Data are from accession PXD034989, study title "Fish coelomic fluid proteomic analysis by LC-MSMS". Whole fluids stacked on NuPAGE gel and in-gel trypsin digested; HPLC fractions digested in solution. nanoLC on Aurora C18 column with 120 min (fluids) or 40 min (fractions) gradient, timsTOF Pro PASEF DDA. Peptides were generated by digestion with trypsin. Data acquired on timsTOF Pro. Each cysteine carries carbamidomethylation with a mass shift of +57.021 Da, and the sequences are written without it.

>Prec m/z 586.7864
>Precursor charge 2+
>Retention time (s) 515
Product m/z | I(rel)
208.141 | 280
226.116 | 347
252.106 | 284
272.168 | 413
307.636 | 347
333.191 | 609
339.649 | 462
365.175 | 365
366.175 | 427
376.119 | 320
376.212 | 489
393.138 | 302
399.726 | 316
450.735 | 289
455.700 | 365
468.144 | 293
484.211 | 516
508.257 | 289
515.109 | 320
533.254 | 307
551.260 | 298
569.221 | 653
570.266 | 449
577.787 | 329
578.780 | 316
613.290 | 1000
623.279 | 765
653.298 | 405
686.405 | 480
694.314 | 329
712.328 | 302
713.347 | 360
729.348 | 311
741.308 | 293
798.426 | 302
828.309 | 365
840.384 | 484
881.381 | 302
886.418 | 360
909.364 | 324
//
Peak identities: y2 +WK at 333.191; y6 at 798.426; y9^2+ +SDT at 551.260; b7 at 712.328; b8 +Q at 840.384; b7-H2O at 694.314; parent-H2O^2+ at 577.787
Best candidate: ASDTHTVQWK 0.90
Calculated monoisotopic mass: 1171.5622 Da; Error: -3.4 ppm; Explained intensity: 17%; Backbone bonds with an ion: 4 of 9; Residues the ladder does not order: S2-T4, H5-V7, W9-K10